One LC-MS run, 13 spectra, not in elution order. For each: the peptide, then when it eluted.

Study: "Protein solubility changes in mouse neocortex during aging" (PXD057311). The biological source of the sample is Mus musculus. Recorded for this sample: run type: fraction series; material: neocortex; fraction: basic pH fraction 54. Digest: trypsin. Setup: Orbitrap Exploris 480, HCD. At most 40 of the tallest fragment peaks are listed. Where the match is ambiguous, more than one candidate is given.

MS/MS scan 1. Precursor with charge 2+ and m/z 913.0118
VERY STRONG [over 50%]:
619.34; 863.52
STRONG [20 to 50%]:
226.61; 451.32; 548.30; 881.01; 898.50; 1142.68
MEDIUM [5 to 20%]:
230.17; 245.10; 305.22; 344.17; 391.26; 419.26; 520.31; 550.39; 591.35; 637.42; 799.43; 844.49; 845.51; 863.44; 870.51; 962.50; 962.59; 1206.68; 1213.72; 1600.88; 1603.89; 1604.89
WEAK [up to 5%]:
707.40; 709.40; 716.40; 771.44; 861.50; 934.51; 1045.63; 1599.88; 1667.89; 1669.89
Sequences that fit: {"[+304.2071]-NEAPM[+15.9949]VPESVK[+304.2071]": "high, 99%"}
Annotated peaks: 245.10 = int PM[+15.9949] | 305.22 = cleaved tag | 344.17 = int PM[+15.9949]V | 391.26 = a1 | 419.26 = b1 | 451.32 = y1 | 520.31 = a2 | 548.30 = b2 | 550.39 = y2 | 591.35 = a3 | 619.34 = b3 | 637.42 = y3 | 716.40 = b4 | 799.43 = b5-CH4SO | 845.51 = y5-H2O | 863.52 = y5 | 881.01 = precursor-CH4SO++ | 898.50 = b6-CH4SO | 934.51 = a6 | 962.50 = b6 | 962.59 = y6 | 1045.63 = y7-CH4SO | 1142.68 = y8-CH4SO | 1206.68 = y8 | 1213.72 = y9-CH4SO
Retention time: 67.2 min

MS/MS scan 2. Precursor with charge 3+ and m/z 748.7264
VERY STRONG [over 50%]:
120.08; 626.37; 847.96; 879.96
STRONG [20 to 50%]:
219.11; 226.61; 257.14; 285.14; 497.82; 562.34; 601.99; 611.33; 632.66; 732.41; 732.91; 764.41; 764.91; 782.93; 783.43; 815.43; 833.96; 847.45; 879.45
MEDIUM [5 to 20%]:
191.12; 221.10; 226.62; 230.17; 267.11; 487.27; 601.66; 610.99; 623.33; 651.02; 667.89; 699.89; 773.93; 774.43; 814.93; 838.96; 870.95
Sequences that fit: {"[+304.2071]-K[+304.2071]QEEQM[+15.9949]ETEHFAL": "high, 99%"}
Annotated peaks: 120.08 = immonium F | 487.27 = y4 | 497.82 = b3++ | 562.34 = b4++ | 626.37 = b5++ | 699.89 = b6++ | 764.41 = b7++ | 764.91 = b7++ iso1 | 814.93 = b8++ | 815.43 = b8++ iso1 | 879.45 = b9++ | 879.96 = b9++ iso1
Retention time: 68.2 min

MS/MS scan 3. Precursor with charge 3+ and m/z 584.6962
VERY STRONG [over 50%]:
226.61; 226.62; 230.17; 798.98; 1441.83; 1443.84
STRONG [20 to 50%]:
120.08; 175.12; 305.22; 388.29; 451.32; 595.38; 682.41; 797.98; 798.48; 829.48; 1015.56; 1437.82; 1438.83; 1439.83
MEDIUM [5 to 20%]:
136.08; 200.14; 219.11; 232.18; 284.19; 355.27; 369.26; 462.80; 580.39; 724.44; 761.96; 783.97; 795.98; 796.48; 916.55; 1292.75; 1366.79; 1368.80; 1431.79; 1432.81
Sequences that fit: {"[+304.2071]-K[+304.2071]WFSGSK[+304.2071]": "high, 99%"}
Annotated peaks: 120.08 = immonium F | 305.22 = cleaved tag | 369.26 = b1++ | 451.32 = y1 | 595.38 = y3 | 682.41 = y4 | 829.48 = y5 | 1015.56 = y6
Retention time: 71.3 min

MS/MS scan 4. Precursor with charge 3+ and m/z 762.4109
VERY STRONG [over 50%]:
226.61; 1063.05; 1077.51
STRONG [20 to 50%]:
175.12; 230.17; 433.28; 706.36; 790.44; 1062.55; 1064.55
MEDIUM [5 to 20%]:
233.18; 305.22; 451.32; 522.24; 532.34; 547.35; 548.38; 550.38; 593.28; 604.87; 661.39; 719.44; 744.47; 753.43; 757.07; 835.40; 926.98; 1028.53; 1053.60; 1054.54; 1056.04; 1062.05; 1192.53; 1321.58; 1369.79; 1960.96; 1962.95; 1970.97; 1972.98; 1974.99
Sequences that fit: {"[+304.2071]-QVK[+304.2071]EDNQEIASMER": "high, 99%"}
Annotated peaks: 175.12 = y1 | 305.22 = cleaved tag | 433.28 = b1 | 522.24 = y4 | 532.34 = b2 | 547.35 = b4++ | 593.28 = y5 | 604.87 = b5++ | 706.36 = y6 | 790.44 = b8++ | 835.40 = y7 | 926.98 = y13++ | 1077.51 = y9 | 1192.53 = y10 | 1321.58 = y11
Retention time: 56.4 min

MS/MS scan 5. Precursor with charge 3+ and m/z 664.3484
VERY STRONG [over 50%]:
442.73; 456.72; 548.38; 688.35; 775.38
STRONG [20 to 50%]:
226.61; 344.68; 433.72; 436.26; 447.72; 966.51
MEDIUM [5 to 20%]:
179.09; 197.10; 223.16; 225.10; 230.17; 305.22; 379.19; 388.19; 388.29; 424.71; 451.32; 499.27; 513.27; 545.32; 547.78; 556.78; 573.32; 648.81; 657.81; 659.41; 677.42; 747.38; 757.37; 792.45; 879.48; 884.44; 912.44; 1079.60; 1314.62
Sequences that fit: {"[+304.2071]-MHDSHLSSDEPK[+304.2071]": "high, 99%"}
Annotated peaks: 197.10 = int SH-CO | 225.10 = int SH | 305.22 = cleaved tag | 344.68 = b3++ | 379.19 = b4-H2O++ | 388.19 = b4++ | 436.26 = b1 | 447.72 = b5-H2O++ | 451.32 = y1 | 456.72 = b5++ | 513.27 = b6++ | 545.32 = a2 | 547.78 = b7-H2O++ | 548.38 = y2 | 556.78 = b7++ | 573.32 = b2 | 648.81 = b9-H2O++ | 657.81 = b9++ | 659.41 = y3-H2O | 677.42 = y3 | 688.35 = b3 | 747.38 = a4 | 757.37 = b4-H2O | 775.38 = b4 | 792.45 = y4 | 879.48 = y5 | 884.44 = a5 | 912.44 = b5 | 966.51 = y6 | 1079.60 = y7 | 1314.62 = b9
Retention time: 28.9 min

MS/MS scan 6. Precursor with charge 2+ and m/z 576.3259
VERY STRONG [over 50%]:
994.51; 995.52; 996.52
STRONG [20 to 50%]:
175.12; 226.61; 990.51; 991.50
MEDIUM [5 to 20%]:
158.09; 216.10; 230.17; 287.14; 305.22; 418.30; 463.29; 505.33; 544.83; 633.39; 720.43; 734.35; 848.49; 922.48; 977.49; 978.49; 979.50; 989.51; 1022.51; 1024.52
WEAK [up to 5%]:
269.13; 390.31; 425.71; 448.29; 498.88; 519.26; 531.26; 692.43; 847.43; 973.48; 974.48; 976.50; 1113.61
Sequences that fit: {"[+304.2071]-LSQSQER": "high, 99%"}
Annotated peaks: 158.09 = y1-NH3 | 175.12 = y1 | 287.14 = y2-NH3 | 305.22 = cleaved tag | 390.31 = a1 | 418.30 = b1 | 505.33 = b2 | 519.26 = y4 | 633.39 = b3 | 692.43 = a4 | 720.43 = b4 | 734.35 = y6 | 848.49 = b5
Retention time: 14.9 min

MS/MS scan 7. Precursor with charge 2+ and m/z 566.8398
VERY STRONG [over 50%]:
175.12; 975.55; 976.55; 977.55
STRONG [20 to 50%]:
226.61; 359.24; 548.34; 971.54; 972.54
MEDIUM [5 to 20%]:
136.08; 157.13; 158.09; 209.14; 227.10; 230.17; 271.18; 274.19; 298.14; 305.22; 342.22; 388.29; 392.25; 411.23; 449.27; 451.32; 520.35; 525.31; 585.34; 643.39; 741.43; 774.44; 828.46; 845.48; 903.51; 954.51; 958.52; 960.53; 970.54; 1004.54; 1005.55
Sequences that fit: {"[+304.2071]-SGVPEALR": "high, 99%"}
Annotated peaks: 158.09 = y1-NH3 | 175.12 = y1 | 271.18 = y2-NH3 | 298.14 = int PEA | 305.22 = cleaved tag | 342.22 = y3-NH3 | 359.24 = y3 | 392.25 = b1 | 411.23 = int PEAL | 449.27 = b2 | 520.35 = a3 | 548.34 = b3 | 585.34 = y5 | 741.43 = y7 | 774.44 = b5 | 845.48 = b6
Retention time: 44.7 min

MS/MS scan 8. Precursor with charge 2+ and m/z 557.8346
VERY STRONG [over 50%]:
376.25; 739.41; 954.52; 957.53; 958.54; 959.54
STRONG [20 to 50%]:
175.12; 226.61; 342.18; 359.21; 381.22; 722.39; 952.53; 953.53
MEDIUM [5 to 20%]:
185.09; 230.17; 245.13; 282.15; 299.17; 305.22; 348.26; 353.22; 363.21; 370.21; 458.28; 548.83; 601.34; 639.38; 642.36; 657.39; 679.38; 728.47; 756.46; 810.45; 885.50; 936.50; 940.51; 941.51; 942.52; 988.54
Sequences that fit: {"[+304.2071]-APPSVPSR": "high, 99%"}
Annotated peaks: 175.12 = y1 | 245.13 = y2-NH3 | 282.15 = int PPS | 305.22 = cleaved tag | 342.18 = y3-NH3 | 348.26 = a1 | 359.21 = y3 | 370.21 = y7++ | 376.25 = b1 | 381.22 = int PPSV | 458.28 = y4 | 548.83 = precursor-H2O++ | 639.38 = b4-H2O | 642.36 = y6 | 657.39 = b4 | 722.39 = y7-NH3 | 728.47 = a5 | 739.41 = y7 | 756.46 = b5
Retention time: 29.9 min

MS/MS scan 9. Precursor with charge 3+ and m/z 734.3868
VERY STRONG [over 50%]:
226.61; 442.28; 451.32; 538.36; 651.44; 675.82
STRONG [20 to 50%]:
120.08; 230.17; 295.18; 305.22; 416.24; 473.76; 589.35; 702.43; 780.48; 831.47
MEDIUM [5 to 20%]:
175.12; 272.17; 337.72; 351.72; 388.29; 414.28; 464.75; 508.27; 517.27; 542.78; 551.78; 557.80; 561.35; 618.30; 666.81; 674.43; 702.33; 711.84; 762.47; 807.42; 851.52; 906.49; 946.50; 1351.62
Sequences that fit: {"[+304.2071]-HFLEDSSDDAELSK[+304.2071]": "high, 99%"}
Annotated peaks: 120.08 = immonium F | 295.18 = b2++ | 305.22 = cleaved tag | 351.72 = b3++ | 414.28 = a1 | 416.24 = b4++ | 442.28 = b1 | 451.32 = y1 | 464.75 = b5-H2O++ | 473.76 = b5++ | 508.27 = b6-H2O++ | 517.27 = b6++ | 538.36 = y2 | 551.78 = b7-H2O++ | 561.35 = a2 | 589.35 = b2 | 618.30 = b8++ | 651.44 = y3 | 666.81 = b9-H2O++ | 674.43 = a3 | 675.82 = b9++ | 702.33 = b10-H2O++ | 702.43 = b3 | 762.47 = y4-H2O | 780.48 = y4 | 831.47 = b4 | 851.52 = y5 | 946.50 = b5
Retention time: 80.5 min

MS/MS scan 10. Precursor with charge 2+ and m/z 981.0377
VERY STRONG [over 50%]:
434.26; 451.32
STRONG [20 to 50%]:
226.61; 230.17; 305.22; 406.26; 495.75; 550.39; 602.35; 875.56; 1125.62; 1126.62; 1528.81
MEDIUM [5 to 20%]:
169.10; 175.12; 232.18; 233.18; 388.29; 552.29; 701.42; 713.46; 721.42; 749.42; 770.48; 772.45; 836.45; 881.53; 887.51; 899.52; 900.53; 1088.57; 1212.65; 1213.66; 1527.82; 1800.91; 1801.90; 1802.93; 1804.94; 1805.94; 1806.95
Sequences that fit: {"[+304.2071]-EPAFSPEEGYVK[+304.2071]": "high, 99%"}
Annotated peaks: 169.10 = int PA | 305.22 = cleaved tag | 406.26 = a1 | 434.26 = b1 | 451.32 = y1 | 550.39 = y2 | 602.35 = b3 | 713.46 = y3 | 721.42 = a4 | 749.42 = b4 | 770.48 = y4 | 836.45 = b5 | 899.52 = y5 | 900.53 = y5 iso1 | 1125.62 = y7 | 1212.65 = y8 | 1213.66 = y8 iso1 | 1527.82 = y11
Retention time: 89.0 min

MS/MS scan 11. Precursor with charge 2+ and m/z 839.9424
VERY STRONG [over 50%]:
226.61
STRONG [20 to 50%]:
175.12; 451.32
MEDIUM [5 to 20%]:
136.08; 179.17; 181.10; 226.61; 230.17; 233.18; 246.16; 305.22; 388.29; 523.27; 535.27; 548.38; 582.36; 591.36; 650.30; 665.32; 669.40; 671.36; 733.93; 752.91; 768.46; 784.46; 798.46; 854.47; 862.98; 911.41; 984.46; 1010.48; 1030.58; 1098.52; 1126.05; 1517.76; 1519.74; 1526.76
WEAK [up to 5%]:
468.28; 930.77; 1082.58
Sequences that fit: {"[+304.2071]-DDDFNVSMK[+304.2071]": "high, 99%"}
Annotated peaks: 305.22 = cleaved tag | 451.32 = y1 | 535.27 = b2 | 582.36 = y2 | 650.30 = b3 | 669.40 = y3 | 768.46 = y4 | 911.41 = b5 | 1010.48 = b6
Retention time: 86.2 min

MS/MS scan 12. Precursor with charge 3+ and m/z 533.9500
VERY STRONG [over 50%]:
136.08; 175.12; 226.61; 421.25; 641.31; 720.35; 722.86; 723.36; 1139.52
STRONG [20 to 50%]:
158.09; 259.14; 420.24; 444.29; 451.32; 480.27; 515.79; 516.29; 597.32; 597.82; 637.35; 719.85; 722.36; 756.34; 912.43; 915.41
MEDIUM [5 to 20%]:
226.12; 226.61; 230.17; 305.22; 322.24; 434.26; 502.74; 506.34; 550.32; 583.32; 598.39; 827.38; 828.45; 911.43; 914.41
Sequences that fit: {"[+304.2071]-RPQSADAYMTR": "high, 99%"}
Annotated peaks: 136.08 = immonium Y | 158.09 = y1-NH3 | 175.12 = y1 | 259.14 = y2-NH3 | 305.22 = cleaved tag | 480.27 = b6++ | 515.79 = b7++ | 516.29 = b7++ iso1 | 597.32 = b8++ | 641.31 = y5 | 756.34 = y6 | 827.38 = y7 | 914.41 = y8 | 1139.52 = y10
Retention time: 25.1 min

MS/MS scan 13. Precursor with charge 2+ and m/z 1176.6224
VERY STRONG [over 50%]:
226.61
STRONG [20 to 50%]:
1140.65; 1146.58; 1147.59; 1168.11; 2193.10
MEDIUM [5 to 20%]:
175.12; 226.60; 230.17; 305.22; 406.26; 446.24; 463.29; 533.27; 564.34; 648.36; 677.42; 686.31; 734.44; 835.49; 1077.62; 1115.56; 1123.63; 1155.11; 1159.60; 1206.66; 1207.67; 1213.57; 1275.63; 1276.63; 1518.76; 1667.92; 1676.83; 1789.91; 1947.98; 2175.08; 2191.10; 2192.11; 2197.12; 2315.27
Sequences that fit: {"[+304.2071]-TGTLGTLEEPTGTASVSPSSR": "high, 99%"}
Annotated peaks: 175.12 = y1 | 305.22 = cleaved tag | 406.26 = b1 | 446.24 = y4 | 463.29 = b2 | 533.27 = y5 | 564.34 = b3 | 677.42 = b4 | 734.44 = b5 | 835.49 = b6 | 1077.62 = b8 | 1146.58 = y12 | 1168.11 = precursor-NH3++ | 1206.66 = b9 | 1207.67 = b9 iso1 | 1275.63 = y13 | 1276.63 = y13 iso1
Retention time: 86.0 min